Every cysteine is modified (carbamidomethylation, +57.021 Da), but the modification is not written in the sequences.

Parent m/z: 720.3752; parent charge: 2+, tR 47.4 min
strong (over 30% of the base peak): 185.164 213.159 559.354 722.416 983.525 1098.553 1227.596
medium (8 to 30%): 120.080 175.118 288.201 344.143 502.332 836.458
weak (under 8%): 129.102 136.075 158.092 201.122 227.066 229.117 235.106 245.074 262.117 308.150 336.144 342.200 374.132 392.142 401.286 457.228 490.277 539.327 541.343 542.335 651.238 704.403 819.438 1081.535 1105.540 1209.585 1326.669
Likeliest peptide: IVEDFNYGTLLR
Confidence in the match: secure, 99%
Next best: none found
Chemical formula: C66H102N16O20
Calculated mass: 1438.7456 Da
Error: -6.8 ppm
Backbone bonds with an ion: 11 of 11
Protein match: Protein PBDC1 (PBDC1, Q9BVG4)
Protein positions: 111-122
Fragment annotation: 120.080 F immonium, 136.075 Y immonium, 158.092 y1-NH3, 175.118 y1, 185.164 a2, 201.122 internal-VE-CO, 213.159 b2, 227.066 internal-ED-H2O, 229.117 internal-VE, 245.074 internal-ED, 262.117 internal-FN, 288.201 y2, 342.200 b3, 344.143 internal-VED, 374.132 internal-EDF-H2O, 392.142 internal-EDF, 401.286 y3, 457.228 b4, 502.332 y4, 541.343 y5-H2O, 559.354 y5, 704.403 y6-H2O, 722.416 y6, 819.438 y7-NH3, 836.458 y7, 983.525 y8, 1081.535 y9-NH3, 1098.553 y9, 1209.585 y10-H2O, 1227.596 y10, 1326.669 y11

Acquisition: Organism(s): Homo sapiens. Fragmentation | HCD.